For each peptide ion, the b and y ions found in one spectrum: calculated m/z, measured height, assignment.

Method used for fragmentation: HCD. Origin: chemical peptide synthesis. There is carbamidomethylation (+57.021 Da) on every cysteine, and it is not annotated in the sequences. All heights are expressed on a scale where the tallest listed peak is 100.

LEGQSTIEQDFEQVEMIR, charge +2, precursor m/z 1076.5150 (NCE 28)
  175.119 -- 34 = y1
  243.134 -- 26 = b2
  288.203 -- 14 = y2
  300.155 -- 4 = b3
  419.243 -- 31 = y3
  428.214 -- 25 = b4
  515.246 -- 7 = b5
  548.286 -- 52 = y4
  616.294 -- 13 = b6
  647.354 -- 27 = y5
  729.378 -- 14 = b7
  775.413 -- 31 = y6
  858.420 -- 10 = b8
  904.456 -- 35 = y7
  955.452 -- 21 = y16(2+)
  986.479 -- 7 = b9
  1051.524 -- 32 = y8
  1101.506 -- 11 = b10
  1166.551 -- 52 = y9
  1294.610 -- 54 = y10
  1423.652 -- 100 = y11
  1536.736 -- 26 = y12
  1637.784 -- 15 = y13
  1724.816 -- 10 = y14

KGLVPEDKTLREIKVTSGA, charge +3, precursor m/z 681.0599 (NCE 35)
  147.076 -- 23 = y2
  186.124 -- 20 = b2
  234.108 -- 33 = y3
  299.208 -- 36 = b3
  335.156 -- 22 = y4
  398.276 -- 92 = b4
  434.225 -- 9 = y5
  537.319 -- 3 = y10(2+)
  562.320 -- 12 = y6
  587.843 -- 2 = y11(2+)
  619.367 -- 2 = b11(2+)
  624.372 -- 2 = b6
  651.891 -- 20 = y12(2+)
  675.404 -- 19 = y7
  683.888 -- 11 = b12(2+)
  709.404 -- 9 = y13(2+)
  739.398 -- 11 = b7
  740.430 -- 24 = b13(2+)
  773.925 -- 7 = y14(2+)
  804.478 -- 18 = b14(2+)
  822.452 -- 100 = y15(2+)
  854.012 -- 6 = b15(2+)
  871.986 -- 13 = y16(2+)
  904.536 -- 5 = b16(2+)
  928.528 -- 3 = y17(2+)
  948.052 -- 3 = b17(2+)
  957.039 -- 13 = y18(2+)
  960.547 -- 2 = y9
  1174.679 -- 4 = y11

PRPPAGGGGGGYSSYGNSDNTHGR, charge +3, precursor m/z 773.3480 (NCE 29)
  185.103 -- 9 = y3(2+)
  232.140 -- 27 = y2
  254.161 -- 47 = b2
  369.199 -- 21 = y3
  431.220 -- 18 = b11(2+)
  470.247 -- 12 = y4
  479.210 -- 23 = y9(2+)
  512.752 -- 31 = b12(2+)
  519.304 -- 8 = b5
  556.268 -- 37 = b13(2+)
  560.742 -- 17 = y10(2+)
  584.290 -- 17 = y5
  599.784 -- 23 = b14(2+)
  604.258 -- 14 = y11(2+)
  647.774 -- 18 = y12(2+)
  681.315 -- 13 = b15(2+)
  699.317 -- 13 = y6
  709.826 -- 13 = b16(2+)
  729.306 -- 10 = y13(2+)
  766.847 -- 11 = b17(2+)
  786.327 -- 30 = y15(2+)
  786.349 -- 30 = y7
  810.363 -- 7 = b18(2+)
  861.433 -- 34 = b11
  867.877 -- 7 = b19(2+)
  900.370 -- 25 = y19(2+)
  900.392 -- 25 = y8
  957.413 -- 100 = y9
  1024.496 -- 34 = b12
  1032.941 -- 28 = y22(2+)
  1043.952 -- 7 = b22(2+)
  1111.528 -- 11 = b13
  1120.477 -- 25 = y10
  1198.560 -- 21 = b14
  1207.509 -- 28 = y11
  1294.541 -- 19 = y12